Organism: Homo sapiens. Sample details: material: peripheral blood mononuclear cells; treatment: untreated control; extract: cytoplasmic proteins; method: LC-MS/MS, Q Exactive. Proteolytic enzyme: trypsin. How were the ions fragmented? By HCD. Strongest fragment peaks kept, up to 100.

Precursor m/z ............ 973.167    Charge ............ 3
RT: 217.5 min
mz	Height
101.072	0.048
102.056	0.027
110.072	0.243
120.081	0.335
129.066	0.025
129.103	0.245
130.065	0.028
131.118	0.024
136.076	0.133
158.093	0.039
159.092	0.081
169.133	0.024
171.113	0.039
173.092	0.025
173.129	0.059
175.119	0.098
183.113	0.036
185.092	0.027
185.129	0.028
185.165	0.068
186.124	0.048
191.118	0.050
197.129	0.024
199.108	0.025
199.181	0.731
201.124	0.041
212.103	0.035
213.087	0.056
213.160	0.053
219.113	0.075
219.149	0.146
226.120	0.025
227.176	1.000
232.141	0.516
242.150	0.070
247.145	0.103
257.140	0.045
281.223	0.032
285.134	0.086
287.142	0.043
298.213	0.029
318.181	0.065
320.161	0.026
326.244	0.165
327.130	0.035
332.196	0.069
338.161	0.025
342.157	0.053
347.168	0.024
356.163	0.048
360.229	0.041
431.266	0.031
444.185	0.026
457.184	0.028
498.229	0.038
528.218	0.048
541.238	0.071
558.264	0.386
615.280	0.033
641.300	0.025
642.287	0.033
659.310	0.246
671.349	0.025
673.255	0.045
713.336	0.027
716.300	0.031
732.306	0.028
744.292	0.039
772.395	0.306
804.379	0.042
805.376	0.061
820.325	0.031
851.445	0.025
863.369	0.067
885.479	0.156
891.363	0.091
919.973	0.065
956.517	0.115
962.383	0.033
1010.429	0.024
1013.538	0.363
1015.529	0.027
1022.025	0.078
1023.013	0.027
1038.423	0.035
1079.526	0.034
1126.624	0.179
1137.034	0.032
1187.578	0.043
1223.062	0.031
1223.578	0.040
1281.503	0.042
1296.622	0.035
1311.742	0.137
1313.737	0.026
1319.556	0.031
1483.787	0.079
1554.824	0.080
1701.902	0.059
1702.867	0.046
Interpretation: LLVFATDDGFHFAGDGKLGAILTPNDGR
Confidence: very strong, 99%
Mods: none | Chemical formula: C132H201N35O40 | Share of listed intensity explained: 77% | Bonds covered: 19 of 27 | Protein match: Integrin beta-2 (ITGB2, P05107) | Protein's organism: Homo sapiens | Precursor neutral mass: 2916.479 Da | Stretches of unproven order: F4-A5, T6-D8, G9-F10, G14-D15, G16-K17, P24-N25
Fragment matches:
- internal-AG-CO, 101.07
- imm H, 110.07
- imm F, 120.08
- internal-AG, 129.07
- y1-NH3, 158.09
- internal-LG, 171.11
- internal-AT, 173.09
- y1, 175.12
- internal-AI, 185.13
- internal-LV-CO, 185.17
- internal-GK, 186.12
- internal-FA-CO, 191.12
- internal-TP, 199.11
- a2, 199.18
- internal-PN, 212.10
- internal-LV, 213.16
- internal-FA, 219.11
- internal-VF-CO, 219.15
- b2, 227.18
- y2, 232.14
- internal-LGA, 242.15
- internal-VF, 247.15
- internal-FH-CO, 257.14
- internal-FH, 285.13
- internal-AIL, 298.21
- internal-VFA, 318.18
- internal-FAT, 320.16
- b3, 326.24
- internal-PND, 327.13
- internal-GFH, 342.16
- y3, 347.17
- internal-LVF, 360.23
- internal-LVFA, 431.27
- y4-NH3, 444.19
- internal-DGFH, 457.18
- y5-NH3, 541.24
- y5, 558.26
- y6-H2O, 641.30
- y6-NH3, 642.29
- y6, 659.31
- y7, 772.40
- y17^2, 851.45
- y8, 885.48
- y18^2, 919.97
- y9, 956.52
- y10, 1013.54
- y20^2, 1022.03
- y11, 1126.62
- y23^2, 1187.58
- y25^2, 1296.62
- y13, 1311.74
- y15, 1483.79
- y16, 1554.82
- y17, 1701.90